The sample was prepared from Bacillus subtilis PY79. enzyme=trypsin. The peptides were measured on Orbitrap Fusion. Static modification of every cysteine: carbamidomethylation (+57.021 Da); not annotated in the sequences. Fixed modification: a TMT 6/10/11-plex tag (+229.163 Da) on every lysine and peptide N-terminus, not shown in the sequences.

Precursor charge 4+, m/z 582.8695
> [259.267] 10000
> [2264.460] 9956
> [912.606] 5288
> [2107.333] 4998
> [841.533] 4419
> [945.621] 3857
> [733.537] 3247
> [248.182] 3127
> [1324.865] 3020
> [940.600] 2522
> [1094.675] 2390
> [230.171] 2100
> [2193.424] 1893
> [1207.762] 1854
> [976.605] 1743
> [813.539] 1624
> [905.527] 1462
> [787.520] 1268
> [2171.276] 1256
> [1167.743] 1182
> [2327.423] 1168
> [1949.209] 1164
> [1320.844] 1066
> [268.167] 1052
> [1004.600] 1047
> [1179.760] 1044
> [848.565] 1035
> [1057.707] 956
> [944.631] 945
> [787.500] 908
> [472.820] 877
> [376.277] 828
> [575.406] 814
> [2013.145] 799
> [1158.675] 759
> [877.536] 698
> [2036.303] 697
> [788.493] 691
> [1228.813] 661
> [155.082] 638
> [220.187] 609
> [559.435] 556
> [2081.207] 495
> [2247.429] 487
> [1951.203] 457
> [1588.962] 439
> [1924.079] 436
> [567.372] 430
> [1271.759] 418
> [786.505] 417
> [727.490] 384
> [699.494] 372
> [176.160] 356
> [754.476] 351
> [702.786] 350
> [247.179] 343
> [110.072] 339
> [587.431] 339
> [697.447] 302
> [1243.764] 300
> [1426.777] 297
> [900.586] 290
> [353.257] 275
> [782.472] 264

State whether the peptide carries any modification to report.
Yes. What should be reported: oxidation on M3.

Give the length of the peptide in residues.
Residues: 13.

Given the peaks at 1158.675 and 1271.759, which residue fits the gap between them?
Peak-to-peak difference 113.084; matches leucine or isoleucine (L/I), residue mass 113.084.

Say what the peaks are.
230.171 → cleaved tag
376.277 → y1
472.820 → y4 2+
559.435 → a1
587.431 → b1
727.490 → b3-CH4SO
733.537 → y2
841.533 → b4-CH4SO
877.536 → a4
905.527 → b4
940.600 → b5-CH4SO
944.631 → y4
976.605 → a5
1004.600 → b5
1094.675 → b7-CH4SO
1158.675 → b7
1207.762 → b8-CH4SO
1243.764 → a8
1271.759 → b8
1320.844 → b9-CH4SO
1324.865 → y8

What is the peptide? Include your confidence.
KGM[Oxidation]NVPGILPNKK (confident)

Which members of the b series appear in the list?
b1, b4, b5, b7 and b8.

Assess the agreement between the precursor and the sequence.
Error -1.9 ppm vs. calculated m/z 582.8706.

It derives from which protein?
Spore coat protein I (cotI, O34656), residues 94 to 106.